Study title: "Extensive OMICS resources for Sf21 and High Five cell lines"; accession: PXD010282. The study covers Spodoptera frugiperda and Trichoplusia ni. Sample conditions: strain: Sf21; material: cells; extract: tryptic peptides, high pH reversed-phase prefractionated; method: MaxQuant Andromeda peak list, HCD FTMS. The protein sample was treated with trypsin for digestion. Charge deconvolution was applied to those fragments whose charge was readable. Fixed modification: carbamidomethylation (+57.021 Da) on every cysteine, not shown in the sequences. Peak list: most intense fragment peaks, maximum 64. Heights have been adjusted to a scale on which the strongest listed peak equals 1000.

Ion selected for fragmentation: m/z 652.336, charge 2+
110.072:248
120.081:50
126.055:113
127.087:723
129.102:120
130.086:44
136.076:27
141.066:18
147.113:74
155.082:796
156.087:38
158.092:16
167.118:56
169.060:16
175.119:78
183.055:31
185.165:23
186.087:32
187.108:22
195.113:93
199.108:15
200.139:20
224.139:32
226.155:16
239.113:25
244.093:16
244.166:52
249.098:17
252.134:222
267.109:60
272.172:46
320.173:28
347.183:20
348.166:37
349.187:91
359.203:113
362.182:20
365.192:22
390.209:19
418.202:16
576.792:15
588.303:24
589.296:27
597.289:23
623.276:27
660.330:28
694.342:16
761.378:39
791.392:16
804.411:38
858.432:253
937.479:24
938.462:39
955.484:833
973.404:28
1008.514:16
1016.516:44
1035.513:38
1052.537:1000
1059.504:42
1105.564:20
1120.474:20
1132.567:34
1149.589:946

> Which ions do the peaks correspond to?
175.119 = y1 | 359.203 = y3 | 589.296 = y5 | 660.330 = y6 | 761.378 = y7 | 858.432 = y8 | 955.484 = y9 | 1052.537 = y10 | 1149.589 = y11 | 155.082 = b2 | 252.134 = b3 | 349.187 = b4 | 158.092 = y1-NH3 | 937.479 = y9-H2O | 938.462 = y9-NH3 | 1035.513 = y10-NH3 | 1132.567 = y11-NH3 | 127.087 = a2 | 224.139 = a3 | 167.118 = int. PP-CO | 195.113 = int. PP | 199.108 = int. PT | 597.289 = int. PPTATE | 156.087 = b2 iso1

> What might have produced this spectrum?
1. GPPPPPTATEPSR 0.98